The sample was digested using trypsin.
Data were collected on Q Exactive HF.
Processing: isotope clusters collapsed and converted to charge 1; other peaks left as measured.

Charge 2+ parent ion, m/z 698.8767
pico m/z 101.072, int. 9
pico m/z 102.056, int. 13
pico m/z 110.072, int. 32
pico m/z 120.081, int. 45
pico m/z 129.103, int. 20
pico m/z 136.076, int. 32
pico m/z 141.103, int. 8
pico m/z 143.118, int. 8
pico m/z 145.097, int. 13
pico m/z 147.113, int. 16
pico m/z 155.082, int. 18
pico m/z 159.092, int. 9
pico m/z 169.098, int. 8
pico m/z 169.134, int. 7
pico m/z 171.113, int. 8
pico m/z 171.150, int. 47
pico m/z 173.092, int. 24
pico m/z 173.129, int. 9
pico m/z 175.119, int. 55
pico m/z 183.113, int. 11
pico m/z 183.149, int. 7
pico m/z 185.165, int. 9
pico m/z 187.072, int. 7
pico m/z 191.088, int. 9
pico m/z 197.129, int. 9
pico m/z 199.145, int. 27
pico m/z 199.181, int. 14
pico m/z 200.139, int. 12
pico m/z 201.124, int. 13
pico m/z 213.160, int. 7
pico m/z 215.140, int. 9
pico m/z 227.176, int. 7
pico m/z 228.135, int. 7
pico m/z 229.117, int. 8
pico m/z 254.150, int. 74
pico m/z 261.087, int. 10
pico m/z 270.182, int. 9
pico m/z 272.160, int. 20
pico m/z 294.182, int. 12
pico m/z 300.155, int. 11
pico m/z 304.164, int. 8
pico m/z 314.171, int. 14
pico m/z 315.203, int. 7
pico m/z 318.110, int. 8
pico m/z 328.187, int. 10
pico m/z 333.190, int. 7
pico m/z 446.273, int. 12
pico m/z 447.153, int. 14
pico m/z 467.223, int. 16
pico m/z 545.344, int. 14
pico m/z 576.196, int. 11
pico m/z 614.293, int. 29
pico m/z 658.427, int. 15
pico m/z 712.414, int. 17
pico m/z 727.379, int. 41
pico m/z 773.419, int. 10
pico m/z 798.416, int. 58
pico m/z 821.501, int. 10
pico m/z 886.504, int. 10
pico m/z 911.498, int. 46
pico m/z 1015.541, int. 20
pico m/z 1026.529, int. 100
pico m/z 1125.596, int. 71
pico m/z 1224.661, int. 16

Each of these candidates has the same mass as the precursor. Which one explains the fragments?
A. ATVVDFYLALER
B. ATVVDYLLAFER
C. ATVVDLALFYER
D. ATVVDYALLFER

Choice C, ATVVDLALFYER. Matches among the b and y ions: 8 for A, 8 for B, 12 for C and 8 for D.

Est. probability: 0.99
Annotation: 175.119 y_1, 304.164 y_2, 467.223 y_3, 614.293 y_4, 727.379 y_5, 798.416 y_6, 911.498 y_7, 1026.529 y_8, 1125.596 y_9, 1224.661 y_10, 173.092 b_2, 272.160 b_3, 155.082 b_2-H2O, 254.150 b_3-H2O, 145.097 a_2, 171.150 internal VV-CO, 173.129 internal TV-CO, 183.113 internal TV-H2O, 199.145 internal VV, 201.124 internal TV, 229.117 internal DL, 300.155 internal DLA, 314.171 internal VVD, 328.187 internal VDL, 102.056 E immonium, 120.081 F immonium, 136.076 Y immonium